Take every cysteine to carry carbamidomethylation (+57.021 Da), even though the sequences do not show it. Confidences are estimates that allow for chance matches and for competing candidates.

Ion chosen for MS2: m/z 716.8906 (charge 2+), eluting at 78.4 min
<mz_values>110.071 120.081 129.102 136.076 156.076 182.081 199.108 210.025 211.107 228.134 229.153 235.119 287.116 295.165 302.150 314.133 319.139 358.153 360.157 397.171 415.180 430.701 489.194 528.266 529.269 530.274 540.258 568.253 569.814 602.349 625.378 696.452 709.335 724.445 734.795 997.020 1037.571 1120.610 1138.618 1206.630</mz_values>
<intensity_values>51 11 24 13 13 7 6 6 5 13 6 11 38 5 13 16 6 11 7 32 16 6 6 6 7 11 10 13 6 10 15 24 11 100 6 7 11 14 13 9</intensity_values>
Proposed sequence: RAGAVVAVPTDTLY
Assignment confidence: 0.90
Chemical formula: C64H105N17O20; Monoisotopic mass: 1431.7722 Da; Mass error: -3.9 ppm; Matched intensity: 46%; Backbone bonds with an ion: 5 of 13; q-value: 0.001; Protein match: Threonylcarbamoyl-AMP synthase (YRDC, Q86U90); Taxon: Homo sapiens
Peak assignments:
  724.445 b8
  696.452 a8
  314.133 internal PTD
  415.180 internal PTDT
  625.378 b7
  1120.610 b12-H2O
  228.134 internal GAV
  136.076 imm. Y
  1138.618 b12
  709.335 y6
  1037.571 b11
  182.081 y1
  528.266 internal PTDTL
  569.814 b12^2
  295.165 y2

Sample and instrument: Origin (species): Homo sapiens. The sample: material: prefrontal cortex, sarkosyl-insoluble filament extract; clinical group: FTLD-TDP type C; extract: sarkosyl-insoluble, chymotrypsin digest; fraction: 4. Proteolytic enzyme: chymotrypsin. The instrument was Q Exactive Plus, and the fragmentation method was HCD.